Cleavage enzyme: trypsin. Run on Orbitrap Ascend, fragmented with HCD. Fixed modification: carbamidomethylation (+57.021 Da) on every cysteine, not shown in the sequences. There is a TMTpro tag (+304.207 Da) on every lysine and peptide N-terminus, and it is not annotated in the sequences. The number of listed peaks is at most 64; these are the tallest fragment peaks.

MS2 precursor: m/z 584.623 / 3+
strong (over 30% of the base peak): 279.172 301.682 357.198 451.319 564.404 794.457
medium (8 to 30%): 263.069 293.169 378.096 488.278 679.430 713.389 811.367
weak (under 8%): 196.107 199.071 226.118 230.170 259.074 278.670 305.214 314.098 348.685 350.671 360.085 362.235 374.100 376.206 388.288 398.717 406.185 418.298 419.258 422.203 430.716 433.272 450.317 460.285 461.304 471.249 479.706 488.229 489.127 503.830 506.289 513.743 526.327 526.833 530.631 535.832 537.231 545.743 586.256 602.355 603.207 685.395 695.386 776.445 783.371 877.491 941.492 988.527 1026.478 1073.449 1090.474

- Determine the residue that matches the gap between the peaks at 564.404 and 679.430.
  Difference 115.026, in line with aspartate (D) (residue mass 115.027).

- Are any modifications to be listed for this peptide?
  Yes, the peptide carries phosphorylation on S3 and oxidation on M6.

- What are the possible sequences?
  GGS[Phospho]PQM[Oxidation]DDIK
Posterior probability: 0.99

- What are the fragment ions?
  451.319 is y1 +K, 564.404 is y2 +I, 679.430 is y3 +D, 794.457 is y4 +D, 941.492 is y5 +M[Oxidation], 471.249 is y5²⁺, 362.235 is b1 +G, 419.258 is b2 +G, 586.256 is b3 +S[Phospho], 811.367 is b5 +PQ, 776.445 is y4-H2O, 877.491 is y5-CH4SO, 488.278 is b3-H3PO4, 713.389 is b5-H3PO4, 1090.474 is b8-H3PO4, 783.371 is a5, 226.118 is internal PQ, 263.069 is internal M[Oxidation]D, 378.096 is internal M[Oxidation]DD, 603.207 is internal PQM[Oxidation]DD, 305.214 is intact tag